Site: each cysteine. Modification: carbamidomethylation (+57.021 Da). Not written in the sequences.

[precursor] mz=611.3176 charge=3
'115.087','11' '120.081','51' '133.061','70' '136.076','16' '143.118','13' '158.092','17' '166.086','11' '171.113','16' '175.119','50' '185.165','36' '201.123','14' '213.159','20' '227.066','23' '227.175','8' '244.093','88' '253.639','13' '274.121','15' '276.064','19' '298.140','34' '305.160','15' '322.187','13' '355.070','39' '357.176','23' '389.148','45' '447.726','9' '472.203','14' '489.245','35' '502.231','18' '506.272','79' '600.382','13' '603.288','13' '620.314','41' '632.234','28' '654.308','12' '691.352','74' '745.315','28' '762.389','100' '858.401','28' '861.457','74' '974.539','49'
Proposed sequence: DQIDCLILVAANPSFR (near certain)
Modifications: only the fixed ones; Monoisotopic mass: 1830.9298 Da; Bonds covered: 13 of 15; Measured neutral mass: 1830.931 Da
Assigned peaks: y1+ = 175.119 | y2+ = 322.187 | y4+ = 506.272 | y4++ = 253.639 | y5+ = 620.314 | y6+ = 691.352 | y7+ = 762.389 | y8+ = 861.457 | y9+ = 974.539 | b2+ = 244.093 | b3+ = 357.176 | b4+ = 472.203 | b5+ = 632.234 | b6+ = 745.315 | b7+ = 858.401 | y1-NH3+ = 158.092 | y2-NH3+ = 305.160 | y4-NH3+ = 489.245 | y5-NH3+ = 603.288 | b2-NH3+ = 227.066 | VA-CO internal = 143.118 | VA internal = 171.113 | LV-CO internal = 185.165 | LV internal = 213.159 | LI internal = 227.175 | CL internal = 274.121 | DC internal = 276.064 | IDC internal = 389.148 | IDCL internal = 502.231 | imm. F = 120.081

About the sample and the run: Sampled organism(s): Synechococcus elongatus PCC 7942 = FACHB-805. The study examines how thylakoid membranes and photosynthetic complexes are formed in the cyanobacterium Synechococcus elongatus PCC 7942. Thylakoid biogenesis was modulated by light: cultures were grown 14 days under growth light or high light, then the high-light culture was moved to low light for 5 days. Thylakoid membrane proteomes were compared across these stages by label-free quantification. Recorded for this sample: strain: PCC 7942; material: isolated thylakoid membranes; genotype: wild type; medium: BG11; treatment: growth light (40 µmol photons m-2 s-1); time: 14 days. The protease used was trypsin. Data acquired on Q Exactive.